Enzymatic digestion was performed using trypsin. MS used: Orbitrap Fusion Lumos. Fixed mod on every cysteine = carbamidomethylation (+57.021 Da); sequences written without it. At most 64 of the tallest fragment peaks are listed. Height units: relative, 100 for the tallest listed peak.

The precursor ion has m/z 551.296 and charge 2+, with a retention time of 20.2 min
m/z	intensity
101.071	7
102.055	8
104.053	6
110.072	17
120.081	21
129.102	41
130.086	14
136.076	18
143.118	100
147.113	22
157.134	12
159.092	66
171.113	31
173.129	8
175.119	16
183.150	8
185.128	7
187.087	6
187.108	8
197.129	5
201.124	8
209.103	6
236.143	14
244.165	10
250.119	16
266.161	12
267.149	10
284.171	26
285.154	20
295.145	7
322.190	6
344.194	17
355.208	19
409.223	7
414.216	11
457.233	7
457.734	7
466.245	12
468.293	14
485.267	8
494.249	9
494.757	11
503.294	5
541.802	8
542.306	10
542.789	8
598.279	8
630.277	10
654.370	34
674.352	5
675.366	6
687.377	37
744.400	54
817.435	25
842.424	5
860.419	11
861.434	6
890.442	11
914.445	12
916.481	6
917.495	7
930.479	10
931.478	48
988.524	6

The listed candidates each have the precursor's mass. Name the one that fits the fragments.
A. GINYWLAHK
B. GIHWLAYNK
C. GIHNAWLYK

Option A: GINYWLAHK. Matched ions (b and y): 11 for A, 5 for B and 4 for C.

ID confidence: confident
Ion assignments: 143.118 (a(2)), 159.092 (imm. W), 931.478 (y(7)), 129.102 (y(1)-H2O), 654.370 (y(5)), 171.113 (b(2)), 284.171 (y(2)), 817.435 (y(6)), 147.113 (y(1)), 285.154 (b(3)), 355.208 (y(3)), 136.076 (imm. Y), 110.072 (imm. H), 468.293 (y(4)), 130.086 (y(1)-NH3), 466.245 (y(7)^2), 266.161 (y(2)-H2O), 914.445 (y(7)-NH3), 157.134 (internal LA-CO), 267.149 (b(3)-H2O), 409.223 (y(6)^2), 185.128 (internal LA), 457.734 (y(7)-NH3^2), 322.190 (internal LAH), 209.103 (internal AH)